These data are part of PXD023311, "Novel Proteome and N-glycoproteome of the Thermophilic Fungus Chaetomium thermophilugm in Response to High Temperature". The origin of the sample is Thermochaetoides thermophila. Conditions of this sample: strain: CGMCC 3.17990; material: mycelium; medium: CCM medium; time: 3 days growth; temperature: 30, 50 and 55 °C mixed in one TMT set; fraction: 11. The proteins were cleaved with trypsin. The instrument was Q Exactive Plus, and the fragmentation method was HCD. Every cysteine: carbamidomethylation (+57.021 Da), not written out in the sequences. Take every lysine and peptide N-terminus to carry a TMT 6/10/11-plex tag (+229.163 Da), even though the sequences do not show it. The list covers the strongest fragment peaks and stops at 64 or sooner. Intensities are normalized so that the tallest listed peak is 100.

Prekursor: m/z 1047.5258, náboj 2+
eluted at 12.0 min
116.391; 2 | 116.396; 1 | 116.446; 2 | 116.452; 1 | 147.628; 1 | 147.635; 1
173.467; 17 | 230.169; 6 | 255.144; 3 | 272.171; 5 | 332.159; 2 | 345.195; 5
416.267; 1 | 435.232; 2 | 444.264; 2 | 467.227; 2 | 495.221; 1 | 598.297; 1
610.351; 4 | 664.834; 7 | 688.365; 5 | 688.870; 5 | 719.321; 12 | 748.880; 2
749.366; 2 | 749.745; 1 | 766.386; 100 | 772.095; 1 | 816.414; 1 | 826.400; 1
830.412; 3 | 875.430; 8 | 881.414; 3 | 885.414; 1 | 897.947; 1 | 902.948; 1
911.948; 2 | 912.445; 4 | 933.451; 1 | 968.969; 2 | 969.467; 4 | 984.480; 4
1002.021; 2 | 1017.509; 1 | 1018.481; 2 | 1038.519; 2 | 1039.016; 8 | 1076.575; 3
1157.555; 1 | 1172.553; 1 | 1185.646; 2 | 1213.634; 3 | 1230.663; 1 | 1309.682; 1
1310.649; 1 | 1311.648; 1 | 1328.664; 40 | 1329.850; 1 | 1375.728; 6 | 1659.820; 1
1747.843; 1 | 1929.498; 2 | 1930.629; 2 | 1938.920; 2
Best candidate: DVCDKHDPAYYPR
Conf.: 99%
Chemical formula: C87[13C]8H142N22[15N]2O27S | Mass error: -1.7 ppm | Cleavages seen: 9 of 12 | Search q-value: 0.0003 | Protein: coproporphyrinogen oxidase (CTHT_0005000, G0RY10) | Location: 184-196 | Stretches of unproven order: C3-D4, P8-A9, P12-R13
Annotated peaks: 230.169 is tag ion | 255.144 is y2-NH3 | 272.171 is y2 | 332.159 is int PAY | 345.195 is b1 | 416.267 is a2 | 435.232 is y3 | 444.264 is b2 | 495.221 is int PAYY | 598.297 is y4 | 610.351 is int DKH | 664.834 is b7 2+ | 688.365 is y9 2+ | 688.870 is y9 2+ 13C | 719.321 is b4 | 748.880 is b9 2+ | 749.366 is y6-NH3 | 766.386 is y6 | 830.412 is b10 2+ | 875.430 is y12 2+ | 881.414 is y7 | 911.948 is b11 2+ | 912.445 is b11 2+ 13C | 1018.481 is y8 | 1038.519 is precursor-H2O 2+ | 1039.016 is precursor-NH3 2+ | 1076.575 is b5 | 1185.646 is a6 | 1213.634 is b6 | 1310.649 is b7-H2O | 1311.648 is b7-NH3 | 1328.664 is b7 | 1375.728 is y9 | 1659.820 is b10